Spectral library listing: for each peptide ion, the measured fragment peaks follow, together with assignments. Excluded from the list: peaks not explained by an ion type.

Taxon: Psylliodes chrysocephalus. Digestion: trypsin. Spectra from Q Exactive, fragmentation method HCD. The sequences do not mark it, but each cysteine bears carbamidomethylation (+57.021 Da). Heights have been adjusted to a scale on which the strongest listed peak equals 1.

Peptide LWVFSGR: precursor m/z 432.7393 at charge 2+
72.081/0.21 <Imm-V>;
86.097/1.00 <Imm-L/I>;
120.081/0.88 <Imm-F>;
158.092/0.04 <y(1)-NH3>;
159.091/0.38 <Imm-W>;
175.119/0.09 <y(1)>;
272.175/0.24 <a(2)>;
300.170/0.22 <b(2)>;
319.168/0.05 <y(3)>;
466.241/0.23 <y(4)>;
565.309/0.41 <y(5)>
Certainty: 95%

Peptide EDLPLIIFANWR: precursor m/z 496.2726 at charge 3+
120.081/0.72 <Imm-F>;
159.093/0.03 <Imm-W>;
175.119/0.13 <y(1)>;
183.149/0.20 <internal LP-CO>;
191.118/0.05 <internal FA-CO>;
211.143/0.24 <internal LP>;
219.112/0.04 <internal FA>;
233.164/0.05 <internal IF-CO>;
245.077/0.05 <b(2)>;
261.160/0.04 <internal IF>;
324.228/0.23 <internal LPL>;
333.158/0.03 <internal FAN>;
344.172/0.04 <y(2)-NH3>;
347.177/0.11 <y(5)²⁺>;
358.160/0.13 <b(3)>;
361.198/0.03 <y(2)>;
437.202/0.16 <b(4)-H2O>;
439.257/0.03 <internal DLPL>;
455.211/0.09 <b(4)>;
458.213/0.04 <y(3)-NH3>;
475.239/0.27 <y(3)>;
540.300/0.03 <a(5)>;
546.278/0.58 <y(4)>;
550.286/0.16 <b(5)-H2O>;
568.298/0.29 <b(5)>;
653.387/0.03 <a(6)>;
681.385/0.17 <b(6)>;
693.347/1.00 <y(5)>;
806.427/0.35 <y(6)>;
919.521/0.03 <y(7)>
Certainty: 99%

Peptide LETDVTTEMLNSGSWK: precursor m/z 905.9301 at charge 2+
129.102/0.15 <y(1)-H2O>;
147.113/0.11 <y(1)>;
159.091/0.08 <Imm-W>;
173.128/0.09 <internal VT-CO>;
201.124/0.12 <internal VT>;
215.139/0.43 <a(2)>;
217.082/0.13 <internal TD>;
228.134/0.06 <internal LN>;
243.134/0.73 <b(2)>;
316.150/0.21 <internal TDV>;
333.191/0.08 <y(2)>;
344.183/0.12 <b(3)>;
346.124/0.12 <internal ETD>;
417.195/0.07 <internal TDVT>;
420.227/0.08 <y(3)>;
441.199/0.11 <b(4)-H2O>;
459.208/0.37 <b(4)>;
477.248/0.12 <y(4)>;
530.282/0.19 <a(5)>;
540.266/0.10 <b(5)-H2O>;
558.278/0.15 <b(5)>;
564.278/0.16 <y(5)>;
641.316/0.07 <b(6)-H2O>;
678.319/0.31 <y(6)>;
791.403/0.23 <y(7)>;
922.447/0.35 <y(8)>;
1051.476/0.27 <y(9)>;
1152.532/0.49 <y(10)>;
1253.583/1.00 <y(11)>;
1352.643/0.15 <y(12)>;
1467.679/0.12 <y(13)>;
1568.743/0.19 <y(14)>
Certainty: 99%